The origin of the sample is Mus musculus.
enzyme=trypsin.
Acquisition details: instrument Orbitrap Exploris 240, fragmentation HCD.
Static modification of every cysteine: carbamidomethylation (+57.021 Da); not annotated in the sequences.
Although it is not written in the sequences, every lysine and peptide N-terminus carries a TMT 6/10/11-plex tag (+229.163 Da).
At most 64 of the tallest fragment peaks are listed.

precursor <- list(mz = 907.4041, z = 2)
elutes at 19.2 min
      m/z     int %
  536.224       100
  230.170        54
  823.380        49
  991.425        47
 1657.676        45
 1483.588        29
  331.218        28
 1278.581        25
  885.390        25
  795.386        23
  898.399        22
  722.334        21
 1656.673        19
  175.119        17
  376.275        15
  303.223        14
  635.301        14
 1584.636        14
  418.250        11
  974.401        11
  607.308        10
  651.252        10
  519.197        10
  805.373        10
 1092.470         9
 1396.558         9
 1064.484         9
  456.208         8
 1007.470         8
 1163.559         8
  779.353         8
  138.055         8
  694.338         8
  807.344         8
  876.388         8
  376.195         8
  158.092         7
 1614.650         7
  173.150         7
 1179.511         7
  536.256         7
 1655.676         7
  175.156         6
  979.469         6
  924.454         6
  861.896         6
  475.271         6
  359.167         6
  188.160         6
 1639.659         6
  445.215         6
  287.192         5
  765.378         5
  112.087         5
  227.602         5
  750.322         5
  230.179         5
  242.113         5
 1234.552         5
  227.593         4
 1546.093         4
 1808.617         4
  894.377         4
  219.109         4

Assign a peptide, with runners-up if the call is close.
TSGCSTPSGVDCGSGR - 99%

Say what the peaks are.
112.09,imm. R-17
158.09,y1-17
175.12,y1
230.17,whole tag
242.11,int PSG
303.22,a1
331.22,b1
359.17,y4-17
376.20,y4
418.25,b2
456.21,int PSGVD
475.27,b3
519.20,y5-17
536.22,y5
607.31,a4
635.30,b4
651.25,y6
694.34,a5
722.33,b5
750.32,y7
795.39,a6
805.37,b6-18
807.34,y8
823.38,b6
894.38,y9
898.40,precursor-18^2
974.40,y10-17
979.47,a8
991.43,y10
1007.47,b8
1064.48,b9
1092.47,y11
1163.56,b10
1179.51,y12
1278.58,b11
1396.56,y14
1483.59,y15

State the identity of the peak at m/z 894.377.
At m/z 894.377: y9, corresponding to the last 9 residues (SGVDCGSGR), charge 1+.